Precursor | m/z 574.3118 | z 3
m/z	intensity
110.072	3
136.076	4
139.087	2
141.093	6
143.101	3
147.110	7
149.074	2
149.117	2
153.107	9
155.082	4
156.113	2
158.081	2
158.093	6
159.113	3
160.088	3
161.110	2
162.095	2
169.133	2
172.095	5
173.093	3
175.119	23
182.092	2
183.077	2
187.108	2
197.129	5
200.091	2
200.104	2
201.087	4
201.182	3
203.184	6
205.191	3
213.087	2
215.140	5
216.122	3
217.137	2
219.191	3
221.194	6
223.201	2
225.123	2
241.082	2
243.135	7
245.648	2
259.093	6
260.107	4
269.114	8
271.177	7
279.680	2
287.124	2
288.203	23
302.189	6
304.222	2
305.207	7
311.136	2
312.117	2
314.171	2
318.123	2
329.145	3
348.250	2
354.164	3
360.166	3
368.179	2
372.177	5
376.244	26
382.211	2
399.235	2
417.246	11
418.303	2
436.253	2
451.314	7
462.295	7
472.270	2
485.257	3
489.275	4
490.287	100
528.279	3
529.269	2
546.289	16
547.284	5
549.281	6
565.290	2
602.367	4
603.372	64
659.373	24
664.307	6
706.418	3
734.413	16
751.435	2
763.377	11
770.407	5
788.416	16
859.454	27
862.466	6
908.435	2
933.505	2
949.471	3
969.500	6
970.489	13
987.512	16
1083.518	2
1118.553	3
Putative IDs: {"(itraq8)-ANLMQAEIEELR": "99%"}
PTMs: an iTRAQ 8-plex tag on the N-terminus | Calculated monoisotopic mass: 1719.9132 Da | Error: +0.2 ppm | Explained intensity: 51% | Cleavages seen: 9 of 11 | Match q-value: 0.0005 | Neutral mass: 1719.914 Da | Residues whose order the peaks leave open: A1-L3
Annotated peaks: b(3) (603.37), y(7) (859.45), y(5) (659.37), y(2) (288.20), y(1) (175.12), y(4) (546.29), y(8) (987.51), y(6) (788.42), b(4) (734.41), y(8)-NH3 (970.49), y(3) (417.25), y(2)-NH3 (271.18), a(2) (462.30), int. EI (243.14), y(8)-H2O (969.50), y(1)-NH3 (158.09), int. EE (259.09), int. EIE (372.18), int. EI-CO (215.14), y(6)-H2O (770.41), int. AE (201.09), int. MQ (260.11), y(9) (1118.55), int. EIE-H2O (354.16), int. QAE (329.15), a(4) (706.42), y(4)-H2O (528.28), y(8)-H2O 2+ (485.26), int. AE-CO (173.09), int. EE-H2O (241.08), int. AE-H2O (183.08), int. EI-H2O (225.12), int. AEI (314.17), int. QAE-H2O (311.14), int. QA (200.10), b(6) (933.51), y(3)-H2O (399.24)

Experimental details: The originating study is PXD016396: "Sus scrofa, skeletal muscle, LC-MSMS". The sample originates from Sus scrofa domesticus. Digestion of the proteins employed trypsin. Instrument and fragmentation method: Orbitrap Fusion, HCD.